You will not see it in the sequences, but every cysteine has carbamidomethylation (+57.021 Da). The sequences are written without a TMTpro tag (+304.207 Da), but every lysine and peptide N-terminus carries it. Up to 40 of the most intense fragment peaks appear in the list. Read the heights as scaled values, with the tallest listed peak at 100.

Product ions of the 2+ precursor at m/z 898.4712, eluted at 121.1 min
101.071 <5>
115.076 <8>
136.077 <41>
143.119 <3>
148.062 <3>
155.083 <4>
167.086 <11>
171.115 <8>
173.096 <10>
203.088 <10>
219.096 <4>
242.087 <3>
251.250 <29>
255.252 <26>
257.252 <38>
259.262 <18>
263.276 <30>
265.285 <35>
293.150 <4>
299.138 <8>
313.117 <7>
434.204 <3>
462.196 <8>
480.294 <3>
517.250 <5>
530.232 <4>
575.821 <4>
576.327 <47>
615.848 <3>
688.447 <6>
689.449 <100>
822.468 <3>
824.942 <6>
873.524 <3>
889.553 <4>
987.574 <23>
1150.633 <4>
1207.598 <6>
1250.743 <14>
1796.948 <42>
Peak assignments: y1 148.062, y2 219.096, b4 689.449, b6 873.524, b7 987.574, b8 1150.633, internal PSNY 462.196, imm. Q 101.071, imm. Y 136.077
Shortlist:
1) TGLIPSNYVAEQAE | 90%
PTMs: only the fixed ones
Molecular formula: C73[13C]7H127N17[15N]2O27
Monoisotopic mass: 1794.9324 Da
Share of listed intensity explained: 32%
Backbone bonds with an ion: 6 of 13
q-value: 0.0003
Protein match: Osteoclast-stimulating factor 1 (Ostf1, G3ICW1)
Location: 58-71
Organism: Cricetulus griseus
Measured neutral mass: 1794.928 Da

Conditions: The material is from Cricetulus griseus. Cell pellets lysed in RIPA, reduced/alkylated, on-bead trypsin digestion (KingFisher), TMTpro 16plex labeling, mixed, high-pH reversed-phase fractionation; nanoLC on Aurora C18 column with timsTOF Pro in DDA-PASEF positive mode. Sample conditions: run type: fraction series; strain: CHO-K1 GS; material: cells; extract: tryptic peptides, high pH reversed-phase fraction; fraction: fraction 2. Proteins were subjected to digestion with trypsin. The spectra were recorded on timsTOF Pro.